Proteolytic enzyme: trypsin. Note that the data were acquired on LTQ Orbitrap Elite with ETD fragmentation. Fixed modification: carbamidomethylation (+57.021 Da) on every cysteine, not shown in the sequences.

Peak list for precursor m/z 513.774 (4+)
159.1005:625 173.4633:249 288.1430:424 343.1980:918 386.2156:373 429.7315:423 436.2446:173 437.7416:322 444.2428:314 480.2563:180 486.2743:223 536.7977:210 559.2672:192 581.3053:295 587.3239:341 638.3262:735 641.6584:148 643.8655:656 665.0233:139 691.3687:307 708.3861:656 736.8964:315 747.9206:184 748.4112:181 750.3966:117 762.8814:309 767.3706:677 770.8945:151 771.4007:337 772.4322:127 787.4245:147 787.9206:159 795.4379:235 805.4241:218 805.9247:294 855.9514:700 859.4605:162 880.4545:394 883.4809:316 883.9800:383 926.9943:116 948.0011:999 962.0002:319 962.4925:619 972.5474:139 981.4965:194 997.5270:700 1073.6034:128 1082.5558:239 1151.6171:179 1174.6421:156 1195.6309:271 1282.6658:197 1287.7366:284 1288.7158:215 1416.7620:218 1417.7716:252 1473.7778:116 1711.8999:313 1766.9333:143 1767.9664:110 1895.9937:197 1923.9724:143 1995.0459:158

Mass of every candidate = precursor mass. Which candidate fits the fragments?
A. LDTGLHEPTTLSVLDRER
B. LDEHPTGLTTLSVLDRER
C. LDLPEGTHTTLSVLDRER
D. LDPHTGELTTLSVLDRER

The peptide is LDPHTGELTTLSVLDRER (D). Matches (c and z ions) = 21 for A, 23 for B, 21 for C and 31 for D.

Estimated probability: 99%
Fragment matches:
ion	m/z
z1	159.10
z2	288.14
c3	343.20
z6^2	386.22
z7^2	429.73
z3	444.24
c4	480.26
z8^2	486.27
z9^2	536.80
z4	559.27
c5	581.31
z10^2	587.32
c6	638.33
z17^3	641.66
z11^2	643.87
c13^2	691.37
z12^2	708.39
z13^2	736.90
c14^2	747.92
c7	767.37
z6+1	772.43
z14^2	787.42
z14^2 13C	787.92
c15^2	805.42
c15^2 13C	805.92
z15^2	855.95
z7+1	859.46
c8	880.45
c16^2	883.48
c16^2 13C	883.98
c17^2	948.00
z17^2	962.00
z8+1	972.55
c9	981.50
z9+1	1073.60
c10	1082.56
z10+1	1174.64
c11	1195.63
c12	1282.67
z11+1	1287.74
z15+1	1711.90
z17+1	1923.97